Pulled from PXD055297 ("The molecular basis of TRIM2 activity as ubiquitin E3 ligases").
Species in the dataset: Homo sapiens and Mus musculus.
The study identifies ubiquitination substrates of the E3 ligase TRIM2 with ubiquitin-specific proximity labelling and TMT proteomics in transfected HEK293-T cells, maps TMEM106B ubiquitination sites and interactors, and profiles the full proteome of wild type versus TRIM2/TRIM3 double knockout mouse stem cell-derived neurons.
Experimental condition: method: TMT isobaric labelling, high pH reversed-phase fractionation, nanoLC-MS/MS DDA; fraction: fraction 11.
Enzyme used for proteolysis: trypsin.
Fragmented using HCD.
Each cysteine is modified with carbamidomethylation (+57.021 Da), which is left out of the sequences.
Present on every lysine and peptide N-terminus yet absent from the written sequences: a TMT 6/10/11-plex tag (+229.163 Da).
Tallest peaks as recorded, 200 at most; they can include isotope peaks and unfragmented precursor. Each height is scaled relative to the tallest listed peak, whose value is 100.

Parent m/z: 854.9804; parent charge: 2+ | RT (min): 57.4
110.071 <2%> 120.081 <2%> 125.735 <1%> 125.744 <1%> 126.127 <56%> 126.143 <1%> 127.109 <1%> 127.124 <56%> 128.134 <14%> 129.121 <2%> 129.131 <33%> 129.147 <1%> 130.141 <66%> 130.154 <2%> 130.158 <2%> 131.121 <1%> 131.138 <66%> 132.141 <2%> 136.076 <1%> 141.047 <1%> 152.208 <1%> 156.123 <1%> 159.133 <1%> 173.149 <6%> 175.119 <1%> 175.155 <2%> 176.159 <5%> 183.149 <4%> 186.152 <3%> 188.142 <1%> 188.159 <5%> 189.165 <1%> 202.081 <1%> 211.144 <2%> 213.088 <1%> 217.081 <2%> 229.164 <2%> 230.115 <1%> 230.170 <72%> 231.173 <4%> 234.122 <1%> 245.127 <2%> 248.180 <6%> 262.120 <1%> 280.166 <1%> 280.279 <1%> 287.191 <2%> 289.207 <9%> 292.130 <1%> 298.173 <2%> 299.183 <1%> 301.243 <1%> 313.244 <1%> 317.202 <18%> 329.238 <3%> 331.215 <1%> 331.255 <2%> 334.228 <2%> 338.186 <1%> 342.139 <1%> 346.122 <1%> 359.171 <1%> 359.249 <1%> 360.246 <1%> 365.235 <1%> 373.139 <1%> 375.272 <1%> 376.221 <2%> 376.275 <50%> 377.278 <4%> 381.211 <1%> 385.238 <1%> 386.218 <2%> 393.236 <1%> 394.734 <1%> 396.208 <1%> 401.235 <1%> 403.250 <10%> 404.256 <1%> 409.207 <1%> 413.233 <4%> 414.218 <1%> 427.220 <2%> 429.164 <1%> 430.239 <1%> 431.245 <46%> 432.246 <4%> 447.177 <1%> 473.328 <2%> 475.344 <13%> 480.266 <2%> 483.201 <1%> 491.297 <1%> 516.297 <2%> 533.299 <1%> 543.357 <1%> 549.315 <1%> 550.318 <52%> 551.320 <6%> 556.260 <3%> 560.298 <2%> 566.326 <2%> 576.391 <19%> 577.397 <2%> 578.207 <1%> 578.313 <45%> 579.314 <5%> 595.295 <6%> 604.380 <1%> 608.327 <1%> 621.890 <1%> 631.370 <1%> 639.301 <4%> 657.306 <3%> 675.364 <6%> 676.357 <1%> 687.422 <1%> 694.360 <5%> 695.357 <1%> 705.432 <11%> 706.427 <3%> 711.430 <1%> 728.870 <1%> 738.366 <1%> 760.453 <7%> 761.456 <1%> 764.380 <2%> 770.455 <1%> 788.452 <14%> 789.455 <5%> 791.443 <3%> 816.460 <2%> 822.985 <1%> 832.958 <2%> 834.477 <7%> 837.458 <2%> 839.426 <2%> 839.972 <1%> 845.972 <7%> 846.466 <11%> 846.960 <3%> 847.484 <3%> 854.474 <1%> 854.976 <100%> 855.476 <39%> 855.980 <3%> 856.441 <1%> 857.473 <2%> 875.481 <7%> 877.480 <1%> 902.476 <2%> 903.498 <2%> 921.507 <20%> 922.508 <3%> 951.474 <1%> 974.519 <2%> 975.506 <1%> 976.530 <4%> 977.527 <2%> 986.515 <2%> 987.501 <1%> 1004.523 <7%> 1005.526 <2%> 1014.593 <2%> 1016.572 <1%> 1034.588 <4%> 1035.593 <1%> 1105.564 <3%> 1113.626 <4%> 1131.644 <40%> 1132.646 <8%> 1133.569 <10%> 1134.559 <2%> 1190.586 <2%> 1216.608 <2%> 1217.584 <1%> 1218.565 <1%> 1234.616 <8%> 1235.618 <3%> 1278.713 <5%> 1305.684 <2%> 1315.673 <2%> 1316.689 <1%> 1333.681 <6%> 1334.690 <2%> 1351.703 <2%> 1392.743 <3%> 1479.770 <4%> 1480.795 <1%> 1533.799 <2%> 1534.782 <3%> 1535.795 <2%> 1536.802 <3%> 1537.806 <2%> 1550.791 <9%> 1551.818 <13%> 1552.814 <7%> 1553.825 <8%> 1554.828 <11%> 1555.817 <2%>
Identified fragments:
ion	m/z
immonium F	120.081
tag reporter	126.127
tag reporter	127.124
tag reporter	128.134
tag reporter	129.131
tag reporter	130.141
tag reporter	131.138
tag reporter isotope	132.141
internal PI-28	183.149
internal PI	211.144
internal SE	217.081
whole tag	230.170
whole tag isotope	231.173
internal NF-28	234.122
internal FP	245.127
internal NF	262.120
internal PIS-18	280.166
a1	289.207
internal PIS	298.173
b1	317.202
internal SEE	346.122
internal NFP	359.171
y1-17	359.249
y1	376.275
y1 isotope	377.278
a2	403.250
a2 isotope	404.256
b2-18	413.233
b2-17	414.218
internal PISE	427.220
b2	431.245
b2 isotope	432.246
y2	475.344
a3	550.318
a3 isotope	551.320
internal PISEE	556.260
b3-18	560.298
y8(2+)	566.326
y3	576.391
y3 isotope	577.397
b3	578.313
b3 isotope	579.314
internal PISEET	657.306
b4	675.364
y4-18	687.422
y4	705.432
a5	760.453
a5 isotope	761.456
b5	788.452
b5 isotope	789.455
y5-18	816.460
y5	834.477
prec-18(2+)	845.972
prec-17(2+)	846.466
a6	847.484
prec(2+)	854.976
prec(2+) isotope	855.476
prec(2+) 2nd isotope	855.980
b6-18	857.473
b6	875.481
y6-18	903.498
y6	921.507
y6 isotope	922.508
a7	976.530
a7 isotope	977.527
b7-18	986.515
b7-17	987.501
b7	1004.523
b7 isotope	1005.526
y7-18	1016.572
y7	1034.588
y7 isotope	1035.593
a8	1105.564
y8-18	1113.626
y8	1131.644
y8 isotope	1132.646
b8	1133.569
b9-18	1216.608
b9-17	1217.584
b9	1234.616
b9 isotope	1235.618
y9	1278.713
a10	1305.684
b10-18	1315.673
b10	1333.681
b10 isotope	1334.690
y10	1392.743
Assignment: SNFPISEETVK (near certain)
PTMs: only the fixed ones
Chemical formula: C71[13C]8H127N15[15N]2O24
Theoretical neutral mass: 1707.9449 Da
Bonds covered: 10 of 10
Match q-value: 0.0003
Source protein: Nucleolar RNA helicase 2 (Ddx21, Q9JIK5)
Location: 261-271
Peptide ends: one end was not made by the enzyme
Order not shown by the fragments: none